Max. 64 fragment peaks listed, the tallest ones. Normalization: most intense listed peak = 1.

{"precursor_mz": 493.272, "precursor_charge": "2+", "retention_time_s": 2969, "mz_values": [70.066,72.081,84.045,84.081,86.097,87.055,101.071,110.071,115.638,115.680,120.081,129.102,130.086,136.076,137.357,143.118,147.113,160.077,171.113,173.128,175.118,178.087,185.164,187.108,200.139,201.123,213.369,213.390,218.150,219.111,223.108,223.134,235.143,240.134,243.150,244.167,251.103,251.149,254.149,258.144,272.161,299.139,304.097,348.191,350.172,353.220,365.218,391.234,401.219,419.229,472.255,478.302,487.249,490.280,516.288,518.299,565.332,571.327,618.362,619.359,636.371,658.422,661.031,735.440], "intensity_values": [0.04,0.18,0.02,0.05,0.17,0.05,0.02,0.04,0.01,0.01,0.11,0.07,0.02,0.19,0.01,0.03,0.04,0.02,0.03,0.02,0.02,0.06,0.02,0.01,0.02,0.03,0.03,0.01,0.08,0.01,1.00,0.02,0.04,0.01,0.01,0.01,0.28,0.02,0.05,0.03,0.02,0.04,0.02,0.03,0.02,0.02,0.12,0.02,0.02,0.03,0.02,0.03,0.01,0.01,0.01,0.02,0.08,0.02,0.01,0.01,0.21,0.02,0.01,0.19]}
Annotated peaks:
147.113 → y1 +K
218.150 → y2 +A
365.218 → y3 +F
478.302 → y4 +L
565.332 → y5 +S
636.371 → y6 +A
735.440 → y7 +V
251.103 → b2 +SY
350.172 → b3 +V
129.102 → y1-H2O
130.086 → y1-NH3
200.139 → y2-H2O
201.123 → y2-NH3
348.191 → y3-NH3
618.362 → y6-H2O
223.108 → a2
143.118 → int VA-CO
171.113 → int VA
219.111 → int FA
240.134 → int VAS-H2O
254.149 → int ASL-H2O
258.144 → int VAS
272.161 → int ASL
419.229 → int ASLF
72.081 → immonium V
84.081 → immonium K-NH3
86.097 → immonium L/I
120.081 → immonium F
136.076 → immonium Y
Interpretation: SYVASLFAK
Confidence: very strong, 99%
Modified residues: none | Bonds covered: 7 of 8 | Protein match: Histidine biosynthesis bifunctional protein HisIE (hisI, A0A1H4RVM8) | Order not shown by the fragments: S1-Y2

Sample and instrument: Source organism: Maribacter sp. MAR_2009_72. The study asks how particle-associated Maribacter strains degrade laminarin without a canonical polysaccharide utilization locus. Maribacter sp. MAR_2009_72 was grown on limiting casamino acids alone or with added laminarin, glucose or galactose, in triplicate cultures, and whole-cell proteomes were compared. The sample: strain: MAR_2009_72 (DSM 29384); material: cells; medium: HaHa_100V with 0.3 g/L casamino acids; treatment: galactose; dose: 2 g/L; time: harvest at OD600 0.25. Proteolytic enzyme: trypsin. Acquisition: HCD on Q Exactive HF.